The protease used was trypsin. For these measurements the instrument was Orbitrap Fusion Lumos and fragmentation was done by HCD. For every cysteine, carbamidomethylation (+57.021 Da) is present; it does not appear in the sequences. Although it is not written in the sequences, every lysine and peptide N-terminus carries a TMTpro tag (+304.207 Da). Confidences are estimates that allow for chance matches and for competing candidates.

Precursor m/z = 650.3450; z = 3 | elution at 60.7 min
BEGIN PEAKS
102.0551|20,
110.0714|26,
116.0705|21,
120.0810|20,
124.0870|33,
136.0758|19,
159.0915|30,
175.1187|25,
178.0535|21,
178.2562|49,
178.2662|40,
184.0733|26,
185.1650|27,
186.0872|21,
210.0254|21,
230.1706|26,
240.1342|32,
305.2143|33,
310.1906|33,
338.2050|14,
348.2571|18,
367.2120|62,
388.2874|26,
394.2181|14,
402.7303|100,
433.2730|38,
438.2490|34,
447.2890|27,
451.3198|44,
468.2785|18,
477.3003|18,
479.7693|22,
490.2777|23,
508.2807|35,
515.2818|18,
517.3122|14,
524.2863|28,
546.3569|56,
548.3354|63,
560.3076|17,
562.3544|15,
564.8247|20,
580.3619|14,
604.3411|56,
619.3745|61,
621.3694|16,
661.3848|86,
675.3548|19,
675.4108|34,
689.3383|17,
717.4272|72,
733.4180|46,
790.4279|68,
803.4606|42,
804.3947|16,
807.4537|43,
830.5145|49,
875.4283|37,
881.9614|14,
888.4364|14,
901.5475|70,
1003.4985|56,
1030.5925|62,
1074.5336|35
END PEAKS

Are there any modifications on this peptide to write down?
None to report.

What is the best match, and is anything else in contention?
TAAANAAAGAAENAFRAP
Probability correct: 0.99
Could also be: none in contention

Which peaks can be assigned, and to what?
102.0551: immonium E
116.0705: y1
120.0810: immonium F
305.2143: tag ion
477.3003: b2
490.2777: y4
548.3354: b3
619.3745: b4
675.3548: y6
733.4180: b5
804.3947: y7
875.4283: y8
881.9614: b16^2
1003.4985: y10
1074.5336: y11

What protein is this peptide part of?
Secretory carrier-associated membrane protein 3 (Scamp3, O35609), residues 332 to 349; it is shared, with other genes numbering 1.